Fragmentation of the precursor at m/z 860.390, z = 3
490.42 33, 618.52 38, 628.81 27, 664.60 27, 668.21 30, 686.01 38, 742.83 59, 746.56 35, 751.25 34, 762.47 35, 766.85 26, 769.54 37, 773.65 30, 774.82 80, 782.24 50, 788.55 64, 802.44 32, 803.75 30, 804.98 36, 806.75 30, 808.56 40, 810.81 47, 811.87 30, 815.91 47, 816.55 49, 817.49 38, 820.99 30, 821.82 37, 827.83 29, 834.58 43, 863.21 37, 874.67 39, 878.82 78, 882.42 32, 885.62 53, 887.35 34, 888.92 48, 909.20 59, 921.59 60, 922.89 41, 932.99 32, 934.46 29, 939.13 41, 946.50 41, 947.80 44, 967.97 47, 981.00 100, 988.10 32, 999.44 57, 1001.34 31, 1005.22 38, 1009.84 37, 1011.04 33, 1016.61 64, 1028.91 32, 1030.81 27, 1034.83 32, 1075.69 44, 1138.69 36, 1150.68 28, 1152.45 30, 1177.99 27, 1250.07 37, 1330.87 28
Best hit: TTDQLDENVGAADVDISTDQWER picked at isotope +1
Posterior probability: 45%
Peak annotations:
mz,ion
981.00,b19^2
1016.61,b9
921.59,y7
782.24,y14^2
834.58,y6
618.52,y4
490.42,y3
1034.83,y8
1330.87,b13

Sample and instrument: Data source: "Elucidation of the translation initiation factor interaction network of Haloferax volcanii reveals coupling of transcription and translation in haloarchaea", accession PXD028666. The material is from Haloferax volcanii. Nickel-chelating Sepharose affinity eluates dialyzed, trypsin digested, C18 desalted; nanoLC on 50 cm C18 column, Orbitrap Velos Pro, data-dependent CID or HCD MS/MS; Proteome Discoverer SEQUEST search. Recorded for this sample: material: cytoplasmic extract, nickel affinity eluate; extract: His6-tag co-affinity isolation, tryptic digest. The enzyme used for digestion was trypsin. Precursors were fragmented using CID; instrument: LTQ Orbitrap Velos. Fragment masses are of low resolution, good to about 0.5 m/z.